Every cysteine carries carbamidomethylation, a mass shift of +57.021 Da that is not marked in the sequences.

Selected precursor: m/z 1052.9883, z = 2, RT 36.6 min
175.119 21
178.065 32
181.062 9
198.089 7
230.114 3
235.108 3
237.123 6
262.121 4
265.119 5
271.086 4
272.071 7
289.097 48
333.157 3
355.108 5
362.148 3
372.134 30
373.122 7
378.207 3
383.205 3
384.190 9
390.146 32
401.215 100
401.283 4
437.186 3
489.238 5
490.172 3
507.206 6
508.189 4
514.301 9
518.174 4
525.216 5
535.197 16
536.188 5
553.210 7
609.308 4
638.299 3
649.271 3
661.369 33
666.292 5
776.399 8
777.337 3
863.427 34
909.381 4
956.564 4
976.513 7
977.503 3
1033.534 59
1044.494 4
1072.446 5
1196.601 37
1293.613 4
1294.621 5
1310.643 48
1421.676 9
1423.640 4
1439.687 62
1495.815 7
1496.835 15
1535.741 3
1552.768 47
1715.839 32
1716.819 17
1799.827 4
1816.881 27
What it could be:
1. CQTYLENYGISDFIPER (prob. 99%)
Formula: C93H137N23O31S | Calculated mass: 2103.9572 Da | Error: +2.3 ppm | Explained intensity: 82% | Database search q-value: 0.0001 | Neutral mass: 2103.962 Da
Peak assignments:
175.119 21 y1
178.065 32 unassigned
181.062 9 unassigned
198.089 7 unassigned
230.114 3 internal QT
235.108 3 unassigned
237.123 6 internal TY-CO
262.121 4 unassigned
265.119 5 internal TY
271.086 4 b2-H2O
272.071 7 b2-NH3
289.097 48 b2
333.157 3 unassigned
355.108 5 unassigned
362.148 3 a3
372.134 30 b3-H2O
373.122 7 b3-NH3
378.207 3 unassigned
383.205 3 y3-H2O
384.190 9 y3-NH3
390.146 32 b3
401.215 100 y3
401.283 4 unassigned
437.186 3 unassigned
489.238 5 unassigned
490.172 3 unassigned
507.206 6 unassigned
508.189 4 unassigned
514.301 9 y4
518.174 4 unassigned
525.216 5 a4
535.197 16 b4-H2O
536.188 5 b4-NH3
553.210 7 b4
609.308 4 unassigned
638.299 3 a5
649.271 3 b5-NH3
661.369 33 y5
666.292 5 b5
776.399 8 y6
777.337 3 unassigned
863.427 34 y7
909.381 4 b7
956.564 4 unassigned
976.513 7 y8
977.503 3 unassigned
1033.534 59 y9
1044.494 4 unassigned
1072.446 5 b8
1196.601 37 y10
1293.613 4 y11-NH3
1294.621 5 y11-NH3+i
1310.643 48 y11
1421.676 9 y12-H2O
1423.640 4 unassigned
1439.687 62 y12
1495.815 7 unassigned
1496.835 15 unassigned
1535.741 3 y13-NH3
1552.768 47 y13
1715.839 32 y14
1716.819 17 unassigned
1799.827 4 unassigned
1816.881 27 y15

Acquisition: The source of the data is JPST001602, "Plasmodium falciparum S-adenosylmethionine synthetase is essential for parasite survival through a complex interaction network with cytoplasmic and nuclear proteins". Sample details: organism: Plasmodium falciparum; strain: NF54; extract: streptavidin pull-down of biotinylated proteins; method: nanoLC-MS/MS Orbitrap Exploris 480 DDA positive mode. The protein sample was treated with trypsin for digestion. The fragments were produced by HCD.